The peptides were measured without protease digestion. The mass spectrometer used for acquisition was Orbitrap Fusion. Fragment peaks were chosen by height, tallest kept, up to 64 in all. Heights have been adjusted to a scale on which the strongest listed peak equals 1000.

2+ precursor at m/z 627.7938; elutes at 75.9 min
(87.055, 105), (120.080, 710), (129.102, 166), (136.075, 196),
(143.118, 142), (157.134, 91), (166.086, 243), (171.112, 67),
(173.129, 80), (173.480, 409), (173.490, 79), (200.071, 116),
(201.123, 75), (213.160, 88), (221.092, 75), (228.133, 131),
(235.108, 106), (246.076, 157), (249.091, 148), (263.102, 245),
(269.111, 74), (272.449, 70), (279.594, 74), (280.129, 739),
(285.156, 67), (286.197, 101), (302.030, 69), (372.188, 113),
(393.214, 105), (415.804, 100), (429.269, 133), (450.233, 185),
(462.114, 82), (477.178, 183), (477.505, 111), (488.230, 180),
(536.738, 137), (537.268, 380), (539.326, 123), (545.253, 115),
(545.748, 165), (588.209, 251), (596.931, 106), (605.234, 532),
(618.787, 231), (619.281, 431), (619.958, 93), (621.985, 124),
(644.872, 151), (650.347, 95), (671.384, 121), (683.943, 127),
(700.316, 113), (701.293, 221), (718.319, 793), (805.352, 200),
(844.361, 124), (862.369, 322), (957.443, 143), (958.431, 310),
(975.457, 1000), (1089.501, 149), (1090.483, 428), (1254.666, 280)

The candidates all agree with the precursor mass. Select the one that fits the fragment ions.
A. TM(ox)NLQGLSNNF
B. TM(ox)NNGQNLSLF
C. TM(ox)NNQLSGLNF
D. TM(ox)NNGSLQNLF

Answer C: TM(ox)NNQLSGLNF.

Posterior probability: 99%
Matched peaks: y1 166.09, y2 280.13, y3 393.21, y4 450.23, y5 537.27, y6 650.35, b2 249.09, b4 477.18, b5 605.23, b6 718.32, b7 805.35, b8 862.37, b9 975.46, b10 1089.50, y2-NH3 263.10, b5-NH3 588.21, b6-NH3 701.29, b8-H2O 844.36, b9-H2O 957.44, b9-NH3 958.43, prec-H2O^2+ 618.79, prec-NH3^2+ 619.28, int. GL-CO 143.12, int. GL 171.11, int. LS-CO 173.13, int. LS 201.12, int. LN 228.13, int. GLN 285.16, int. SGLN 372.19, imm(N) 87.06, imm(F) 120.08